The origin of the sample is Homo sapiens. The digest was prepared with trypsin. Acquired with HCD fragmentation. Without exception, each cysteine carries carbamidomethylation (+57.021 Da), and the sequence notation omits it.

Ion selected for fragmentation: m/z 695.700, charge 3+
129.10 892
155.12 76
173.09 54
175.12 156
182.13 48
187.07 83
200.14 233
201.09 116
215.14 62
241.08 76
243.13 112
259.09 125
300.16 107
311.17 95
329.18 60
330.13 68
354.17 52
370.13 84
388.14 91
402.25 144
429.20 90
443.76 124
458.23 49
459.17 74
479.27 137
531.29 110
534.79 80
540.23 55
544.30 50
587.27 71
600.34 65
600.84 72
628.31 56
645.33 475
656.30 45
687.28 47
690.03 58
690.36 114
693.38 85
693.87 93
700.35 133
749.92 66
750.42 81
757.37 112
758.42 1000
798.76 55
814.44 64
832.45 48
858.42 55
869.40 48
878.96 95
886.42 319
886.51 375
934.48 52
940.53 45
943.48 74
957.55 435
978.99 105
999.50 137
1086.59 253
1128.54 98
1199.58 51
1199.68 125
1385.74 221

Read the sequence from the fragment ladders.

Neutral mass 2084.078 Da (precursor m/z 695.700, 3+).

y series from the C-terminal end, starting value H2O + H+ (19.018):
y1 175.12: +156.10 = R
y3 402.25: +227.13 = a gap that fits A + R, or L/I + N, or Q + V (order open)
y4 531.29: +129.04 = E
y5 645.33: +114.04 = N
y6 758.42: +113.09 = L/I
y7 886.51: +128.09 = K
y8 957.55: +71.04 = A
y9 1086.59: +129.04 = E
y10 1199.68: +113.09 = L/I
y? 1385.74: +186.06 = a gap that fits W, or A + D, or E + G (order open)
From the last y ion up to MH+: 699.35 = a gap of unknown composition

b series | from N-terminus | start H+ (1.007):
b2 200.14: +199.13 = a gap that fits A + K (order open)
b3 329.18: +129.04 = E
b4 458.23: +129.05 = E
b5 587.27: +129.04 = E
b6 700.35: +113.08 = L/I
b7 757.37: +57.02 = G
b8 886.42: +129.05 = E
b9 999.50: +113.08 = L/I
b10 1128.54: +129.04 = E
b11 1199.58: +71.04 = A

Putting the steps together: (199.13 Da)EEELGELEAKLNE(227.13 Da)R. This is not a full sequence. I and L are not distinguished.

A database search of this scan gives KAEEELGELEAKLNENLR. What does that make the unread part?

The gap of 199.13 is KA, calculated 199.132.
The gap of 227.13 is NL, calculated 227.127.
Total: 2084.075 Da calculated, 2084.078 Da from the precursor.

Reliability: 0.99
Assigned peaks:
- y6, 758.42
- y5, 645.33
- y8, 957.55
- y7, 886.51
- b8, 886.42
- y9, 1086.59
- b2, 200.14
- y12, 1385.74
- y1, 175.12
- y3, 402.25
- y8++, 479.27
- b9, 999.50
- b6, 700.35
- y10, 1199.68
- internal EE, 259.09
- y7++, 443.76
- internal AE, 201.09
- prec-NH3+++ isotope, 690.36
- internal EL, 243.13
- b7, 757.37
- y4, 531.29
- internal ELG, 300.16
- y17++, 978.99
- b10, 1128.54
- b3-H2O, 311.17
- y15++, 878.96
- y12++ isotope, 693.87
- internal EEE, 388.14
- internal EELG, 429.20
- y12++, 693.38
- internal EEE-H2O, 370.13
- internal GE, 187.07
- y13++ isotope, 750.42
- y9-H2O++, 534.79
- internal EE-H2O, 241.08
- internal AEEE, 459.17
- y16++, 943.48
- y10++ isotope, 600.84
- b5, 587.27
- internal AEE, 330.13
- y13++, 749.92
- y10++, 600.34
- y14++, 814.44
- internal EL-CO, 215.14
- b3, 329.18
- prec-NH3+++, 690.03
- y5-NH3, 628.31
- a8, 858.42
- internal AE-CO, 173.09
- y16-H2O++, 934.48
- b11, 1199.58
- b4, 458.23
- b8-NH3, 869.40
- b2-H2O, 182.13
- y8-NH3, 940.53